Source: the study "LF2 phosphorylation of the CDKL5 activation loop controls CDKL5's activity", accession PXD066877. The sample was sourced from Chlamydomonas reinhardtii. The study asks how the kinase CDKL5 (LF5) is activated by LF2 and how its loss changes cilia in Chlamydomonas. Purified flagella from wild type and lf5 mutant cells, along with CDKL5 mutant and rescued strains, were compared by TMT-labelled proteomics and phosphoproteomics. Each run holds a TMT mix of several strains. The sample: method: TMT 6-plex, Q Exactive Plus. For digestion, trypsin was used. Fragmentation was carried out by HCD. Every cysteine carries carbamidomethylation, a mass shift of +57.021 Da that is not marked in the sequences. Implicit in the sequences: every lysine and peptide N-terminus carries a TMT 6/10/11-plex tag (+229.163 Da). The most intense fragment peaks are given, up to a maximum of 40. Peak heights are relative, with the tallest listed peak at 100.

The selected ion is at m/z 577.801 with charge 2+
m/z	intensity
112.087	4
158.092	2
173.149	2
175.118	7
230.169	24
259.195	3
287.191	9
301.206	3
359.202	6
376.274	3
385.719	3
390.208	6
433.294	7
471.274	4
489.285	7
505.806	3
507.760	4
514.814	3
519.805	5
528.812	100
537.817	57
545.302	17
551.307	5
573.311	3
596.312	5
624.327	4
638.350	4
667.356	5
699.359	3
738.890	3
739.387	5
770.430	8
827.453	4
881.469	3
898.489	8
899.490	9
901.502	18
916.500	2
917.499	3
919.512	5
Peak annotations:
376.27  y(1) +K
433.29  y(2) +G
287.19  b(1) +G
770.43  y(7)-H3PO4
385.72  y(7)-H3PO4++
624.33  b(6)-H3PO4
259.20  a(1)
528.81  prec-H3PO4++
230.17  whole tag
First choice: GPGGGS[+79.9663]GK (90%)
PTMs: phosphorylation on S6
Elemental formula: C40[13C]8H82N11[15N]2O17P
Calculated mass: 1153.5898 Da
Matched intensity: 42%
Backbone bonds with an ion: 3 of 7
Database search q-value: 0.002
Protein's organism: Chlamydomonas reinhardtii
Measured neutral mass: 1153.587 Da
Order taken from the database: P2-S6